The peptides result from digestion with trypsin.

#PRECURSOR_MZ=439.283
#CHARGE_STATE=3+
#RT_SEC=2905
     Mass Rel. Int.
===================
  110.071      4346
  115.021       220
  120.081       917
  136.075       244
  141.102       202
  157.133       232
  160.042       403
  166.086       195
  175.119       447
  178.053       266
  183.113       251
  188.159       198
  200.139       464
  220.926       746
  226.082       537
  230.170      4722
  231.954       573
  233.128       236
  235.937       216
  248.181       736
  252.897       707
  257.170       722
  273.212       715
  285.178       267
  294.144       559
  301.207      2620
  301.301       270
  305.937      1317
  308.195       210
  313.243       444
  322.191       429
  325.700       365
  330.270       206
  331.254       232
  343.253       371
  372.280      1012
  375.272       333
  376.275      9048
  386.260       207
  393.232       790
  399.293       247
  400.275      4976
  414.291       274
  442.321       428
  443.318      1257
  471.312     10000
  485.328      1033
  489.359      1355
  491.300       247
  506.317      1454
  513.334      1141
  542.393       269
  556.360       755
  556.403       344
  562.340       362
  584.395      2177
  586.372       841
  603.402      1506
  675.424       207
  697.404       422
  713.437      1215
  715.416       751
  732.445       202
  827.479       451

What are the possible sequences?
[TMT6plex]-AVAIENLK[TMT6plex], 99%

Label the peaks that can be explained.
{"376.275": "y1", "489.359": "y2", "603.402": "y3", "732.445": "y4", "301.207": "b1", "400.275": "b2", "471.312": "b3", "584.395": "b4", "713.437": "b5", "827.479": "b6", "586.372": "y3-NH3", "715.416": "y4-NH3", "273.212": "a1", "372.280": "a2", "443.318": "a3", "556.403": "a4", "230.170": "whole tag"}

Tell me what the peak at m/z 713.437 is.
The m/z 713.437 peak is b5, meaning the first 5 residues (AVAIE), charge 1+.